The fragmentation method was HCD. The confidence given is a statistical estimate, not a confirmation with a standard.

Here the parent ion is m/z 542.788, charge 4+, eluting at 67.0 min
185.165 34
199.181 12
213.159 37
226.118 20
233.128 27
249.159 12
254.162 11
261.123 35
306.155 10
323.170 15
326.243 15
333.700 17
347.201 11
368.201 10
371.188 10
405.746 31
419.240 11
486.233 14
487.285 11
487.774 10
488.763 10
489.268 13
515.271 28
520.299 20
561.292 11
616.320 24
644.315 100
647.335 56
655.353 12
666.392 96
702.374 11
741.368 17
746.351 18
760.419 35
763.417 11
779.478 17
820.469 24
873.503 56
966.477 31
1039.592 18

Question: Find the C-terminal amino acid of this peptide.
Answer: Lysine (K)

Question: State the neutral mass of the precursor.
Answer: 2167.123 Da [(m/z − 1.00728) × 4].

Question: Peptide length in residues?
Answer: Residue count: 18.

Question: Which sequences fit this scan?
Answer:
1. RPNFEPPQYPYIPAHITK	0.99

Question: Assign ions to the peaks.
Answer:
- int. PQ, 226.118
- int. YP-CO, 233.128
- b2, 254.162
- int. YP, 261.123
- int. PAH, 306.155
- int. PPQ, 323.170
- y6^2+, 333.700
- y9^3+, 347.201
- b3, 368.201
- b6^2+, 371.188
- int. IPAH, 419.240
- int. PPQY, 486.233
- b4, 515.271
- y9^2+, 520.299
- a5, 616.320
- b5, 644.315
- y6, 666.392
- b6, 741.368
- int. PPQYPY, 746.351
- y7, 779.478
- b8, 966.477
- y9, 1039.592

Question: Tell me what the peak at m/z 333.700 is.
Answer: m/z 333.700 is labelled y6^2+, which refers to the last 6 residues (PAHITK), charge 2+.

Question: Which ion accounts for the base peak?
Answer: m/z 644.315 is labelled b5, which refers to the first 5 residues (RPNFE), charge 1+.

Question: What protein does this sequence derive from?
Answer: Cleavage and polyadenylation specificity factor subunit 5 (NUDT21, O43809), residues 150 to 167.

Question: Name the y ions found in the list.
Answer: y6, y7 and y9.